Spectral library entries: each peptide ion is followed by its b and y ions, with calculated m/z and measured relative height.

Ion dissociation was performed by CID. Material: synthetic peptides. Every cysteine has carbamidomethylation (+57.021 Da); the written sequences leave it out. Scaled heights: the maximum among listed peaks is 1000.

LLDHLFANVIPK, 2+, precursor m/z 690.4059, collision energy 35
```
    [1136.6462,1000] b10
    [788.4665,430] y7
    [244.1656,370] y2
    [577.3218,290] y10++
    [1023.5622,280] b9
    [592.3453,260] b5
    [519.8083,200] y9++
    [901.5505,190] y8
    [641.3981,120] y6
    [479.2613,80] b4
    [739.4138,80] b6
    [810.4509,60] b7
    [1153.6365,60] y10
    [357.2496,50] y3
    [568.8268,50] b10++
    [570.3610,50] y5
    [633.8639,50] y11++
    [924.4938,50] b8
    [1038.6095,50] y9
    [451.2789,40] y8++
    [512.2847,30] b9++
    [456.3181,20] y4
    [462.7505,20] b8++
    [617.3531,20] b11++
    [227.1754,10] b2
    [342.2024,10] b3
```

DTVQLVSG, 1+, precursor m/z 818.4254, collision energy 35
```
    [656.3614,1000] b6
    [743.3934,510] b7
    [557.2930,220] b5
    [503.2824,30] y5
    [444.2089,20] b4
```

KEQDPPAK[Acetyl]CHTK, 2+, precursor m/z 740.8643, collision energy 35
```
    [980.4982,1000] y8
    [501.2303,630] b4
    [490.7527,80] y8++
    [667.8115,60] b11++
    [676.8168,60] y11++
    [936.4785,30] b8
    [548.7582,20] b9++
    [695.3359,20] b6
    [715.3556,20] y5
    [766.3730,20] b7
    [883.4454,20] y7
    [1095.5251,20] y9
    [385.2194,10] y3
    [545.2501,10] y4
    [1233.5681,10] b10
```

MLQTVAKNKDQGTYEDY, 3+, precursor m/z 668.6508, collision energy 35
```
    [911.9356,1000] b16++
    [880.4103,793] y15++
    [854.4222,696] b15++
    [816.3810,196] y14++
    [716.3230,174] y12++
    [789.9009,141] b14++
    [297.1081,130] y2
    [708.3692,98] b13++
    [936.9523,76] y16++
    [573.3065,65] b5
    [629.3347,65] b11++
    [245.1318,54] b2
    [565.3054,54] b10++
    [589.2141,54] y4
    [765.8572,43] y13++
    [373.1904,33] b3
    [680.8044,33] y11++
    [747.2832,33] y6
    [772.4386,33] b7
    [875.3417,33] y7
    [426.1507,22] y3
    [474.2381,22] b4
    [507.7919,22] b9++
    [644.3436,22] b6
    [886.4815,11] b8
```